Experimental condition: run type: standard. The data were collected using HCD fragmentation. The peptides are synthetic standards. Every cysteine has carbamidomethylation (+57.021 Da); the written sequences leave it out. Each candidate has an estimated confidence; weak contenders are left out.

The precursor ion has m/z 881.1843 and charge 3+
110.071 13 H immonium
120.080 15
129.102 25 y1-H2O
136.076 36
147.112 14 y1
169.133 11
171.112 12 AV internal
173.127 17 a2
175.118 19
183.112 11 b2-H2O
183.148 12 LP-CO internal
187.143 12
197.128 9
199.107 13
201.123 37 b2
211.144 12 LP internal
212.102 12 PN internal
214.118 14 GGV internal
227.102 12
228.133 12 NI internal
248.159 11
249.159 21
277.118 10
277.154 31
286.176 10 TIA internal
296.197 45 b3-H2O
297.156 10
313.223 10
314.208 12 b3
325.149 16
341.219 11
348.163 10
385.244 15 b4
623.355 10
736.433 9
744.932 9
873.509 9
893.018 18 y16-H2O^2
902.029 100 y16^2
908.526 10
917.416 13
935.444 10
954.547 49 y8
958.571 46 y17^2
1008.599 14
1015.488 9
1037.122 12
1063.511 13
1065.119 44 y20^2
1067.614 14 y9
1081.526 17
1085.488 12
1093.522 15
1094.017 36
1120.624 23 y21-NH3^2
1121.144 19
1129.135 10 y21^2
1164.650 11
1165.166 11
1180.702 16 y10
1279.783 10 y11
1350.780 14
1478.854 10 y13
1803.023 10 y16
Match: VTIAQGGVLPNIQAVLLPKKTESHK
Estimated confidence: 99%
Modified residues: none; Chemical formula: C119H205N33O34; Cleavages seen: 12 of 24; Measured neutral mass: 2640.531 Da; Residues the ladder does not order: V1-T2, G6-V8, P10-I12, Q13-A14, P18-H24